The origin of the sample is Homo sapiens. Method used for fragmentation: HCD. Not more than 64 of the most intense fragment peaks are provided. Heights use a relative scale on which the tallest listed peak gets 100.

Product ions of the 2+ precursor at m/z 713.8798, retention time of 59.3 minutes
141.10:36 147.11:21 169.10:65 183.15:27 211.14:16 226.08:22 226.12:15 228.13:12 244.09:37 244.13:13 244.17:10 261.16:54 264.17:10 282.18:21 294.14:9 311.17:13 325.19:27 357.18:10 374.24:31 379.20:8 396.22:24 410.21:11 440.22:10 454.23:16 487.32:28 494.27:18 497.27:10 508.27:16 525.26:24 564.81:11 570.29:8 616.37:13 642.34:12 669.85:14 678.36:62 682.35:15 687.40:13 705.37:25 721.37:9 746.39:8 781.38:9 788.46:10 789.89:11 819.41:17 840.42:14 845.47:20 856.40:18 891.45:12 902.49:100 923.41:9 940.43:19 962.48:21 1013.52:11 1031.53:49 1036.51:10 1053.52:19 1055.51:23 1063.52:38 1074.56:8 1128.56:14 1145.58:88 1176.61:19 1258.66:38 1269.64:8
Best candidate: APLNEGGTAELLNK, probability 0.99
Theoretical neutral mass: 1425.7464 Da; Intensity explained: 73%; Protein: Leucine zipper transcription factor-like protein 1 (LZTFL1, Q9NQ48); Protein positions: 139-152; Protein's organism: Homo sapiens; Observed mass: 1425.745 Da; Order not shown by the fragments: none
What each peak is: y1 +K 147.11; y2 +N 261.16; y3 +L 374.24; y4 +L 487.32; y5 +E 616.37; y6 +A 687.40; y7 +T 788.46; y8 +G 845.47; y9 +G 902.49; y10 +E 1031.53; y11 +N 1145.58; y12 +L 1258.66; y13++ +P 678.36; b2 +AP 169.10; b3 +L 282.18; b4 +N 396.22; b5 +E 525.26; b10 940.43; b11 +L 1053.52; y2-NH3 244.13; y10-H2O 1013.52; y11-NH3 1128.56; y13-NH3++ 669.85; b3-H2O 264.17; b4-NH3 379.20; b10-NH3 923.41; a2 141.10; a5 497.27; p-NH3++ 705.37; internal-PL-CO 183.15; internal-PL 211.14; internal-NE-H2O 226.08; internal-LN 228.13; internal-NE 244.09; internal-PLN 325.19; internal-LNE 357.18; internal-PLNE 454.23